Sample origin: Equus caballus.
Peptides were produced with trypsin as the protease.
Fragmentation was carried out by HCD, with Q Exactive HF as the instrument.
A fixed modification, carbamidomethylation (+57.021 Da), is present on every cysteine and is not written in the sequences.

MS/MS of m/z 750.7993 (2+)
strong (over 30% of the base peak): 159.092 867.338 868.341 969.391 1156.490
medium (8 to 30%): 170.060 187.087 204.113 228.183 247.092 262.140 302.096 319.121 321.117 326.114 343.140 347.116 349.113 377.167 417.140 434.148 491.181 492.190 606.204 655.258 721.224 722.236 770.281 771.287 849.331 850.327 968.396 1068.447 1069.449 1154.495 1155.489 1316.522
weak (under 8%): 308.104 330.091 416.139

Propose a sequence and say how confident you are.
WCSVTPN(+0.98)YDDDK (very strong, 99%)

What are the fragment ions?
- 159.092: imm W
- 867.338: y7
- 655.258: y5
- 347.116: b2
- 770.281: y6
- 492.190: y4
- 319.121: a2
- 1154.495: y10
- 968.396: y8
- 606.204: int(PN(+0.98)YDD)
- 262.140: y2
- 849.331: y7-H2O
- 377.167: y3
- 434.148: b3
- 491.181: int(PN(+0.98)YD)
- 416.139: b3-H2O

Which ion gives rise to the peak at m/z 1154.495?
The signal at m/z 1154.495 is annotated y10: the last 10 residues (SVTPNYDDDK), charge 1+.